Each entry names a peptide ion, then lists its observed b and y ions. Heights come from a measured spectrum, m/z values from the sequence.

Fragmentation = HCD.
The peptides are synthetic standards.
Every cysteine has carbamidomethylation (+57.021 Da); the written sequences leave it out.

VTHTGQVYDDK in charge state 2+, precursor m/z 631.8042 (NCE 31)
* 531.75 -> 100.0 <y9 2+>
* 262.14 -> 76.0 <y2>
* 925.43 -> 76.0 <y8>
* 824.38 -> 59.0 <y7>
* 582.27 -> 46.0 <y10 2+>
* 540.23 -> 25.0 <y4>
* 1062.49 -> 25.0 <y9>
* 147.11 -> 22.0 <y1>
* 338.18 -> 18.0 <b3>
* 624.31 -> 15.0 <b6>
* 377.17 -> 14.0 <y3>
* 723.38 -> 14.0 <b7>
* 1001.47 -> 14.0 <b9>
* 439.23 -> 12.0 <b4>
* 639.30 -> 10.0 <y5>
* 201.12 -> 6.0 <b2>
* 1116.50 -> 6.0 <b10>

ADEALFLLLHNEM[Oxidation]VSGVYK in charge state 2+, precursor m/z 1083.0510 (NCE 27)
* 1179.55 -> 100.0 <y10>
* 310.18 -> 94.0 <y2>
* 760.39 -> 76.0 <b7>
* 873.47 -> 61.0 <b8>
* 1042.49 -> 60.0 <y9>
* 1292.63 -> 57.0 <y11>
* 647.30 -> 49.0 <b6>
* 553.30 -> 48.0 <y5>
* 1405.71 -> 42.0 <y12>
* 500.24 -> 40.0 <b5>
* 387.15 -> 39.0 <b4>
* 833.44 -> 27.0 <y14 2+>
* 1123.61 -> 25.0 <b10>
* 466.27 -> 24.0 <y4>
* 986.56 -> 24.0 <b9>
* 316.11 -> 23.0 <b3>
* 990.02 -> 23.0 <y17 2+>
* 1518.80 -> 21.0 <y13>
* 147.11 -> 20.0 <y1>
* 1855.93 -> 20.0 <b17>
* 928.44 -> 18.0 <y8>
* 757.37 -> 17.0 <b13 2+>
* 759.90 -> 15.0 <y13 2+>
* 1665.87 -> 15.0 <y14>
* 1612.80 -> 14.0 <b14>
* 652.37 -> 13.0 <y6>
* 889.98 -> 13.0 <y15 2+>
* 925.50 -> 13.0 <y16 2+>
* 1366.70 -> 12.0 <b12>
* 409.24 -> 11.0 <y3>
* 187.07 -> 10.0 <b2>
* 799.40 -> 10.0 <y7>
* 878.93 -> 10.0 <b16 2+>
* 806.91 -> 9.0 <b14 2+>
* 1237.66 -> 9.0 <b11>
* 1513.74 -> 7.0 <b13>
* 1756.86 -> 5.0 <b16>
* 1699.84 -> 4.0 <b15>
* 683.85 -> 3.0 <b12 2+>
* 703.36 -> 3.0 <y12 2+>
* 850.42 -> 3.0 <b15 2+>
* 590.28 -> 2.0 <y10 2+>

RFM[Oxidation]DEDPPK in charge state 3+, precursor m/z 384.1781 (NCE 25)
* 341.22 -> 100.0 <y3>
* 566.24 -> 32.0 <b4>
* 244.17 -> 24.0 <y2>
* 304.18 -> 21.0 <b2>
* 451.21 -> 21.0 <b3>
* 226.11 -> 18.0 <b3 2+>
* 456.25 -> 10.0 <y4>
* 171.11 -> 7.0 <y3 2+>
* 147.11 -> 6.0 <y1>
* 695.28 -> 5.0 <b5>
* 700.31 -> 5.0 <y6>
* 283.62 -> 4.0 <b4 2+>
* 810.31 -> 4.0 <b6>
* 228.63 -> 3.0 <y4 2+>
* 293.15 -> 3.0 <y5 2+>
* 585.29 -> 2.0 <y5>

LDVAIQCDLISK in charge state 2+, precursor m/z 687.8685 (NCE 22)
* 863.43 -> 100.0 <y7>
* 976.51 -> 60.0 <y8>
* 1047.55 -> 58.0 <y9>
* 399.22 -> 57.0 <b4>
* 573.81 -> 45.0 <y10 2+>
* 328.19 -> 37.0 <b3>
* 234.14 -> 36.0 <y2>
* 512.31 -> 35.0 <b5>
* 735.37 -> 35.0 <y6>
* 229.12 -> 21.0 <b2>
* 1141.59 -> 14.0 <b10>
* 640.37 -> 11.0 <b6>
* 347.23 -> 10.0 <y3>
* 1146.62 -> 10.0 <y10>
* 1028.51 -> 8.0 <b9>
* 147.11 -> 6.0 <y1>
* 488.76 -> 6.0 <y8 2+>
* 524.28 -> 6.0 <y9 2+>
* 575.34 -> 6.0 <y5>
* 460.31 -> 5.0 <y4>
* 631.33 -> 4.0 <y11 2+>
* 915.42 -> 4.0 <b8>
* 1261.65 -> 4.0 <y11>
* 1228.62 -> 3.0 <b11>
* 800.40 -> 2.0 <b7>

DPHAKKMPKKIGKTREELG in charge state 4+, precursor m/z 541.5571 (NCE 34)
* 678.40 -> 100.0 <y12 2+>
* 487.29 -> 93.8 <b13 3+>
* 605.36 -> 75.0 <y16 3+>
* 651.05 -> 75.0 <y17 3+>
* 452.61 -> 68.8 <y12 3+>
* 496.29 -> 25.0 <y13 3+>
* 565.83 -> 25.0 <y10 2+>
* 659.04 -> 25.0 <b17 3+>
* 189.12 -> 18.8 <y2>
* 350.15 -> 18.8 <b3>
* 501.78 -> 18.8 <y9 2+>
* 704.36 -> 18.8 <y6>
* 743.92 -> 18.8 <y13 2+>
* 213.09 -> 12.5 <b2>
* 339.19 -> 12.5 <b6 2+>
* 404.71 -> 12.5 <b7 2+>
* 538.98 -> 12.5 <y14 3+>
* 581.68 -> 12.5 <y15 3+>
* 629.88 -> 12.5 <y11 2+>
* 807.97 -> 12.5 <y14 2+>
* 889.47 -> 12.5 <y8>
* 416.73 -> 6.2 <y7 2+>
* 445.24 -> 6.2 <y8 2+>
* 696.73 -> 6.2 <b18 3+>

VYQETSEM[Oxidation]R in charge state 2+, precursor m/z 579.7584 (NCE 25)
* 896.38 -> 100.0 <y7>
* 768.32 -> 85.0 <y6>
* 448.69 -> 81.0 <y7 2+>
* 263.14 -> 54.0 <b2>
* 530.22 -> 53.0 <y8 2+>
* 639.28 -> 49.0 <y5>
* 391.20 -> 32.0 <b3>
* 538.23 -> 30.0 <y4>
* 520.24 -> 15.0 <b4>
* 1059.44 -> 10.0 <y8>
* 322.15 -> 9.0 <y2>
* 451.20 -> 9.0 <y3>
* 320.14 -> 5.0 <y5 2+>
* 621.29 -> 5.0 <b5>
* 175.12 -> 4.0 <y1>
* 708.32 -> 1.0 <b6>
* 984.40 -> 1.0 <b8>